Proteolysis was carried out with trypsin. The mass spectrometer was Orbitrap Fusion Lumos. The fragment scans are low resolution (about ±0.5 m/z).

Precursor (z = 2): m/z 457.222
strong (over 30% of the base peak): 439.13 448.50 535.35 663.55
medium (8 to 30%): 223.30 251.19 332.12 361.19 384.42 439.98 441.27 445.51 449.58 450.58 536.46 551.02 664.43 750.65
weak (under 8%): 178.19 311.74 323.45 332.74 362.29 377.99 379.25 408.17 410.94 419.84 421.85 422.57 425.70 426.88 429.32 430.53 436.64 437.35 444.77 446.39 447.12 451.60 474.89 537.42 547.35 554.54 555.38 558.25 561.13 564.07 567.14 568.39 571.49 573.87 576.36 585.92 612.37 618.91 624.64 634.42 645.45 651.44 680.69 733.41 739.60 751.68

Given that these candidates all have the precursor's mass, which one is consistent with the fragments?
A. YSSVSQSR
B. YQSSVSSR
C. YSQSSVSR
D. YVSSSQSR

It is C, YSQSSVSR. Matched fragment ions of the b and y series: 7 for A, 6 for B, 9 for C and 5 for D.

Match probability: 99%
Ion assignments: y5 535.35, y6 663.55, y3 or b3-H2O 361.19, y6 isotope 664.43, y7 750.65, y5 isotope 536.46, y6^2 332.12, a2 223.30, b2 251.19, b6-H2O 634.42, b3 379.25, y7-NH3 733.41, y7 isotope 751.68, y6-H2O 645.45